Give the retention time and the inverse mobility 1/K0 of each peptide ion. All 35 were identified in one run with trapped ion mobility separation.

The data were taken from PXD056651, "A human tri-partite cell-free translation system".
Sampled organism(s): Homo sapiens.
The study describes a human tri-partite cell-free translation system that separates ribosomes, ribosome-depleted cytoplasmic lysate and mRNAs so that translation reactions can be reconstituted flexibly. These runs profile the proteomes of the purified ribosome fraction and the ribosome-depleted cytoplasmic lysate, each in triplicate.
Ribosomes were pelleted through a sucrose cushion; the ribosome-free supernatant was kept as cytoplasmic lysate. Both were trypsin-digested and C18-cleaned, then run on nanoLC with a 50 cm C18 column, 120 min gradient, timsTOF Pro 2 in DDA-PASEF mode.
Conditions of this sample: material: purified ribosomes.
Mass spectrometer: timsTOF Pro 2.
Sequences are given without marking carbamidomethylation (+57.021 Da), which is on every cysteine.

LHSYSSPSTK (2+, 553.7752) RT 10.4 min; 1/K0 = 0.854
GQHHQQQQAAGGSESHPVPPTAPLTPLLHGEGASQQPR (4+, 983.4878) RT 52.8 min; 1/K0 = 1.057
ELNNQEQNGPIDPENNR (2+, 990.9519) RT 33.0 min; 1/K0 = 1.108
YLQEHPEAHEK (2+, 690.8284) RT 10.1 min; 1/K0 = 0.982
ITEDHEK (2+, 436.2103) RT 5.2 min; 1/K0 = 0.766
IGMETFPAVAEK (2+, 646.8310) RT 66.4 min; 1/K0 = 0.939
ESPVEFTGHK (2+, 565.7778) RT 25.7 min; 1/K0 = 0.872
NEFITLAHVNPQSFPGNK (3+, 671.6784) RT 73.7 min; 1/K0 = 0.866
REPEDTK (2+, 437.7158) RT 2.6 min; 1/K0 = 0.759
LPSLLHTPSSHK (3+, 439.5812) RT 36.9 min; 1/K0 = 0.737
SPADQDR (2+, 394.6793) RT 6.2 min; 1/K0 = 0.739
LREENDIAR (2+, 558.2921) RT 13.9 min; 1/K0 = 0.880
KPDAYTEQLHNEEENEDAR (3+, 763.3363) RT 26.3 min; 1/K0 = 0.880
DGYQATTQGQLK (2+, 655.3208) RT 25.9 min; 1/K0 = 0.915
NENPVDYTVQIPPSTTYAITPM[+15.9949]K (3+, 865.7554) RT 84.5 min; 1/K0 = 1.049
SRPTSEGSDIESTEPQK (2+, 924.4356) RT 17.4 min; 1/K0 = 1.070
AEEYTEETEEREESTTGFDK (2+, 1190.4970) RT 36.1 min; 1/K0 = 1.231
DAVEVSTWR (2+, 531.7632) RT 47.7 min; 1/K0 = 0.842
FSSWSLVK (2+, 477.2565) RT 63.0 min; 1/K0 = 0.794
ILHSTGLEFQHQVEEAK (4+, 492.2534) RT 43.8 min; 1/K0 = 0.813
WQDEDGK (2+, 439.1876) RT 10.7 min; 1/K0 = 0.762
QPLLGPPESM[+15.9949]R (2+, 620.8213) RT 44.0 min; 1/K0 = 0.926
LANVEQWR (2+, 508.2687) RT 42.0 min; 1/K0 = 0.810
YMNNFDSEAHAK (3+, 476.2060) RT 24.1 min; 1/K0 = 0.776
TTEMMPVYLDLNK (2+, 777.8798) RT 83.5 min; 1/K0 = 1.030
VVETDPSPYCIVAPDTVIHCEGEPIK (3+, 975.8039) RT 80.5 min; 1/K0 = 1.076
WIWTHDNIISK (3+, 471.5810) RT 66.9 min; 1/K0 = 0.740
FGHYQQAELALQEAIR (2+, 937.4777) RT 71.3 min; 1/K0 = 1.109
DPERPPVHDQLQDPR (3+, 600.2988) RT 28.6 min; 1/K0 = 0.865
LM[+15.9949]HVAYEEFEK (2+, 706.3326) RT 40.4 min; 1/K0 = 0.964
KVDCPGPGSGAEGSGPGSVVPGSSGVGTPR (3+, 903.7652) RT 47.2 min; 1/K0 = 0.982
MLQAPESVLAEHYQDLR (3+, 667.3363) RT 72.7 min; 1/K0 = 0.944
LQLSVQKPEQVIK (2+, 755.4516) RT 54.0 min; 1/K0 = 1.040
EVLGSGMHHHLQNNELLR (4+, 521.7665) RT 38.7 min; 1/K0 = 0.814
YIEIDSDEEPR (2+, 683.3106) RT 44.2 min; 1/K0 = 0.980